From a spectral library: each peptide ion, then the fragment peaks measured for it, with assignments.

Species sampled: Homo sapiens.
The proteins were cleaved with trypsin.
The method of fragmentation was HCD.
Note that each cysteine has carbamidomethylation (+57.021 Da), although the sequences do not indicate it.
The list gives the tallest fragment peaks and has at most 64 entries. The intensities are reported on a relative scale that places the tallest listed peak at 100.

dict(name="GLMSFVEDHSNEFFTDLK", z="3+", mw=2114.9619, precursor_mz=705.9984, msms={
    110.072: (6, "imm H"),
    120.082: (35, "imm F"),
    129.103: (24, "y1-H2O"),
    130.087: (13, "y1-NH3"),
    143.119: (100, "a2"),
    147.113: (29, "y1"),
    171.113: (36, "b2"),
    183.150: 15,
    191.085: (12, "int MS-CO"),
    207.114: (13, "int SF-CO"),
    211.145: 12,
    219.080: (15, "int MS"),
    235.109: (15, "int SF"),
    257.133: 17,
    260.198: (54, "y2"),
    263.141: 26,
    330.169: (19, "int TDL"),
    348.139: (12, "int MSF-H2O"),
    366.149: (5, "int MSF"),
    375.225: (12, "y3"),
    387.204: 4,
    389.189: (6, "b4"),
    452.884: 12,
    476.272: (23, "y4"),
    511.218: (4, "int FFTD"),
    523.824: 4,
    591.251: 4,
    610.789: (5, "y10-NH3^2"),
    619.297: (12, "y10^2"),
    619.798: (12, "y10^2+i"),
    623.343: (15, "y5"),
    668.294: (6, "y11-NH3^2"),
    676.807: (12, "y11^2"),
    687.305: 5,
    715.305: 5,
    733.332: 4,
    741.331: (16, "y12^2"),
    741.837: (17, "y12^2+i"),
    770.409: (12, "y6"),
    782.360: (10, "y13-NH3^2"),
    790.867: (32, "y13^2"),
    811.320: 6,
    860.349: 5,
    864.403: (26, "y14^2"),
    864.902: (38, "y14^2+i"),
    896.375: 6,
    898.909: (5, "y15-H2O^2"),
    899.417: 29,
    907.918: (67, "y15^2"),
    908.420: (89, "y15^2+i"),
    964.926: (14, "y16-NH3^2"),
    973.441: (25, "y16^2"),
    973.940: (48, "y16^2+i"),
    1013.498: (11, "y8"),
    1100.536: (19, "y9"),
    1102.556: 5,
    1237.597: (5, "y10"),
    1238.596: 10,
    1352.613: (6, "y11"),
    1481.670: (6, "y12"),
    1482.657: 10,
    1555.621: 10,
    1556.664: 9,
    1669.685: 5
})
P(correct): 0.99